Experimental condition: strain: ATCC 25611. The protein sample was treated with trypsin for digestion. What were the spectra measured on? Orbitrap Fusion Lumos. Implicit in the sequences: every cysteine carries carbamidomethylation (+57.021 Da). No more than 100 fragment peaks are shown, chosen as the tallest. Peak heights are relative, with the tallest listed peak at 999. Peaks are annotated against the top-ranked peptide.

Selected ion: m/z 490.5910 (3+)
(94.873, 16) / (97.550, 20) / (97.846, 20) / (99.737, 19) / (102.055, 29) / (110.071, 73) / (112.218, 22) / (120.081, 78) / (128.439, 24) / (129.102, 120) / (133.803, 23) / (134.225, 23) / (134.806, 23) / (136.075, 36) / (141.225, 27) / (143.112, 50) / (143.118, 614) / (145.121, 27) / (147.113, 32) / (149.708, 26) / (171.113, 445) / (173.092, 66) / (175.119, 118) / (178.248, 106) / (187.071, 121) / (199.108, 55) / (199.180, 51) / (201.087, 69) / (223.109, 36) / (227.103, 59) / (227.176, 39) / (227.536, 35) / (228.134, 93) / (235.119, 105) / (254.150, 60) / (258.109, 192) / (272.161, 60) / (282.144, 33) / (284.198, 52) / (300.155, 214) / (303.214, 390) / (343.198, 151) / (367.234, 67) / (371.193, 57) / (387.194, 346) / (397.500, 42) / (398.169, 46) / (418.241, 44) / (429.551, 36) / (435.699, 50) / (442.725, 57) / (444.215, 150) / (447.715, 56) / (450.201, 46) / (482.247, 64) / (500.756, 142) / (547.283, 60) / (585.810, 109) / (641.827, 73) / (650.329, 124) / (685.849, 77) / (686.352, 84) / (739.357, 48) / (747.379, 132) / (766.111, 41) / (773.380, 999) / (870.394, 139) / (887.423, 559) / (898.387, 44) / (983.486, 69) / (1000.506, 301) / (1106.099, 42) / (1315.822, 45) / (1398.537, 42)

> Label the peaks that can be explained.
[(175.119, "y1 +R"), (303.214, "y2 +K"), (418.241, "y3 +D"), (547.283, "y4 +E"), (773.380, "y6 +PE"), (387.194, "y6^2+"), (887.423, "y7 +N"), (444.215, "y7^2+"), (1000.506, "y8 +I"), (500.756, "y8^2+"), (585.810, "y10^2+ +GI"), (650.329, "y11^2+ +E"), (685.849, "y12^2+ +A"), (171.113, "b2 +VA"), (300.155, "b3 +E"), (870.394, "y7-NH3"), (435.699, "y7-NH3^2+"), (983.486, "y8-NH3"), (282.144, "b3-H2O"), (143.118, "a2"), (272.161, "a3"), (173.092, "internal-AE-CO"), (187.071, "internal-EG"), (199.108, "internal-PE-CO"), (199.180, "internal-II-CO"), (201.087, "internal-AE"), (227.103, "internal-PE"), (227.176, "internal-II"), (228.134, "internal-IN"), (258.109, "internal-AEG"), (284.198, "internal-GII"), (371.193, "internal-AEGI"), (102.055, "immonium E"), (686.352, "y12^2+ isotope")]

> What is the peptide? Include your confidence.
* VAEGIINPEEDKR (confident, 99%)

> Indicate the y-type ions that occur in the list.
y1, y2, y3, y4, y6, y7, y8, y10, y11 and y12.

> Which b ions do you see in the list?
b2 and b3.